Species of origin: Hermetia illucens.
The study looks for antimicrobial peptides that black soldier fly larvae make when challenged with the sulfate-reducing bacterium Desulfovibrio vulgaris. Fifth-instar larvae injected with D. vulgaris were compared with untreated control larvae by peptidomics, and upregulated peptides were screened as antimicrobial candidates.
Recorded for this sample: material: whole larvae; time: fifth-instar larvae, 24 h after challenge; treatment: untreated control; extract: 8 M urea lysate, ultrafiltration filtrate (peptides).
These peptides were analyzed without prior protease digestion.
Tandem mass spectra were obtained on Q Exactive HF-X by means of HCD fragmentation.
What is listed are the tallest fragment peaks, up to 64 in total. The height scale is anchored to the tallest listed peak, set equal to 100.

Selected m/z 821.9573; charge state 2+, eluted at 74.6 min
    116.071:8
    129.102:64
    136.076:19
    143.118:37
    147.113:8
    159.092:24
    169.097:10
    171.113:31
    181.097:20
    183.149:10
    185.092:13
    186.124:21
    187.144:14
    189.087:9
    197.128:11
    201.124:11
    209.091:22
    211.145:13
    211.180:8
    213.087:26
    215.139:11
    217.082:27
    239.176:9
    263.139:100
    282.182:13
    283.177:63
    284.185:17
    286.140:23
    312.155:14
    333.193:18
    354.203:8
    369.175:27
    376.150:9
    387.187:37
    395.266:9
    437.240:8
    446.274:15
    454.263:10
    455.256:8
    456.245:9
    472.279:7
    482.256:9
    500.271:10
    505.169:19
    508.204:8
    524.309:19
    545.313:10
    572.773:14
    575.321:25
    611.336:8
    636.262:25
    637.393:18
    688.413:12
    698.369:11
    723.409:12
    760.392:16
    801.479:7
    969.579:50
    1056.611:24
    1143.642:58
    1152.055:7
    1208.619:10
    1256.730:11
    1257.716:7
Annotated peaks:
129.102: y1-H2O+
143.118: a2+
147.113: y1+
159.092: W immonium
171.113: b2+
282.182: int. PAL
286.140: b3+
333.193: y2+
369.175: b4-H2O+
387.187: b4+
395.266: int. PALI
446.274: y3+
472.279: a5+
482.256: b5-H2O+
500.271: b5+
524.309: int. PALIE
575.321: y4+
637.393: int. PALIEL
688.413: y5+
801.479: y6+
969.579: y8+
1056.611: y9+
1143.642: y10+
1256.730: y11+
Assignment: GLDTLSSPALIELWK 0.99
Elemental formula: C76H123N17O23
Calculated mass: 1641.8978 Da
Backbone bonds with an ion: 12 of 14
Taxon: Hermetia illucens